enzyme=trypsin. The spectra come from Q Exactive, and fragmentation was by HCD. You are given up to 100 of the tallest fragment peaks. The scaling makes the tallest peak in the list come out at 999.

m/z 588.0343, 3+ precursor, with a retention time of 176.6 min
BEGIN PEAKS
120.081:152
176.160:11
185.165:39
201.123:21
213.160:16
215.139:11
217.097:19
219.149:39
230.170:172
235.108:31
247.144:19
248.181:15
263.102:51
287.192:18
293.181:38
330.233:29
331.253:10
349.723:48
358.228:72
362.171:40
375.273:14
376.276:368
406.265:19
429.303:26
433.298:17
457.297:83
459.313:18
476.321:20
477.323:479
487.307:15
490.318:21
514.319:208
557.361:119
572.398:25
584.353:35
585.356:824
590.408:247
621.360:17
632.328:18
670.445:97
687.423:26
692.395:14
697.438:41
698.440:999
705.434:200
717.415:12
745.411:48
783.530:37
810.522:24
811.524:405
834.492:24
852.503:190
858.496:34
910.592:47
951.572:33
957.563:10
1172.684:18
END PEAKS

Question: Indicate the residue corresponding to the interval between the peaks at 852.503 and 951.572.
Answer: They sit 99.069 apart, and that matches valine (V) (residue mass 99.068).

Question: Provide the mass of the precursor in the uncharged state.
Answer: 1761.081 Da, where the mass equals 3 times (m/z − 1.00728).

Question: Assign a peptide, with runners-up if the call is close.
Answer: (tmt)-GAVGALLVFDLTK(tmt) (prob. 99%)

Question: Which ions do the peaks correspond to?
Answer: 120.081: imm. F | 185.165: internal LV-CO | 213.160: internal LV | 215.139: internal LT | 219.149: internal VF-CO | 230.170: whole tag | 235.108: internal FD-CO | 247.144: internal VF | 263.102: internal FD | 287.192: b1 | 330.233: a2 | 358.228: b2 | 362.171: internal VFD | 376.276: y1 | 429.303: a3 | 457.297: b3 | 459.313: y2-H2O | 477.323: y2 | 514.319: b4 | 557.361: a5 | 572.398: y3-H2O | 585.356: b5 | 590.408: y3 | 670.445: a6 | 687.423: y4-H2O | 698.440: b6 | 705.434: y4 | 783.530: a7 | 811.524: b7 | 834.492: y5-H2O | 852.503: y5 | 910.592: b8 | 951.572: y6 | 1172.684: b10